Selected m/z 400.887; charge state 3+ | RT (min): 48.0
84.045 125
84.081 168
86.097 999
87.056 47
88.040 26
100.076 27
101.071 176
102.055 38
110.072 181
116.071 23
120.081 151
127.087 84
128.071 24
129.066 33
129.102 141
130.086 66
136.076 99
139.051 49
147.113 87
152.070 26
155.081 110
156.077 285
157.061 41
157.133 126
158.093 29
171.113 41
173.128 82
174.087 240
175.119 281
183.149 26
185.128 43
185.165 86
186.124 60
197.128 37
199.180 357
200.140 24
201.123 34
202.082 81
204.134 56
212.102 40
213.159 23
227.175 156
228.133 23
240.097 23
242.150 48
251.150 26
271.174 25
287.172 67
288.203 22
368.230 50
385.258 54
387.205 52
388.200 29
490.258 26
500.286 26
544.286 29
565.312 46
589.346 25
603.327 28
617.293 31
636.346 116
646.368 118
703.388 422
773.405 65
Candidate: LSNLHAYNLR - 95%
Monoisotopic mass: 1199.6411 Da
Share of listed intensity explained: 35%
Bonds covered: 7 of 9
From protein: Hemoglobin alpha, subunit D (HBAD, A0A674HCY7)
Protein's organism: Taeniopygia guttata
Stretches of unproven order: N3-L4, Y7-N8
Ion assignments: 86.097 is immonium L/I, 175.119 is y1, 110.072 is immonium H, 636.346 is b6, 136.076 is immonium Y, 173.128 is a2, 287.172 is a3, 773.405 is y6, 387.205 is y6^2, 87.056 is immonium N, 565.312 is b5, 201.123 is b2, 158.093 is y1-NH3, 544.286 is y9^2, 271.174 is y2-NH3, 288.203 is y2

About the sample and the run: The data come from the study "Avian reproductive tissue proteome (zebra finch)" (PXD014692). Sample species: Taeniopygia guttata. Proteins were proteolysed with trypsin. Instrument: Q Exactive, HCD.